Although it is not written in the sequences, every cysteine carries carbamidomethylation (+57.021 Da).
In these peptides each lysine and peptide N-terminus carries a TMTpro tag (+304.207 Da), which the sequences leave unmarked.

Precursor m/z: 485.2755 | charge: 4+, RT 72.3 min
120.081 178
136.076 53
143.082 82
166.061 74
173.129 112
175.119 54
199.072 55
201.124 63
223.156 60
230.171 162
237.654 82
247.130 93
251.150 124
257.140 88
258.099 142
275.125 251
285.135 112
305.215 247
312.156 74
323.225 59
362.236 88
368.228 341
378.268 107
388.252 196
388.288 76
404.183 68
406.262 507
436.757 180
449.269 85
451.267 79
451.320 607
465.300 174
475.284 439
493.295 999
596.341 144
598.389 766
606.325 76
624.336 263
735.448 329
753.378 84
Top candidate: TSMESLIHHFK - high
Modified residues: only the fixed ones
Elemental formula: C75[13C]14H142N18[15N]4O23S
Calculated monoisotopic mass: 1937.0690 Da
Precursor error: +2.0 ppm
Species: Rattus norvegicus
Residues the ladder does not order: S5-I7
Annotation: immonium F = 120.08, internal-SL-CO = 173.13, internal-SL = 201.12, internal-IH-CO = 223.16, internal-HH-CO = 247.13, internal-IH = 251.15, internal-HF-CO = 257.14, internal-HH = 275.13, internal-HF = 285.14, intact tag = 305.22, y3++ = 368.23, a1+ = 378.27, b1+ = 406.26, y4++ = 436.76, internal-SLIH = 451.27, y1+ = 451.32, a2+ = 465.30, b2-H2O+ = 475.28, b2+ = 493.30, a3+ = 596.34, y2+ = 598.39, b3-H2O+ = 606.33, b3+ = 624.34, y3+ = 735.45, b4+ = 753.38

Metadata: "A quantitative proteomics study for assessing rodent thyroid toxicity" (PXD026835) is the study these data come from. The sample was obtained from Rattus norvegicus. Recorded for this sample: strain: Wistar (RjHan:WI), male; material: liver; fraction: 1. Peptides were generated by digestion with trypsin. Precursors were fragmented using HCD; instrument: Q Exactive HF.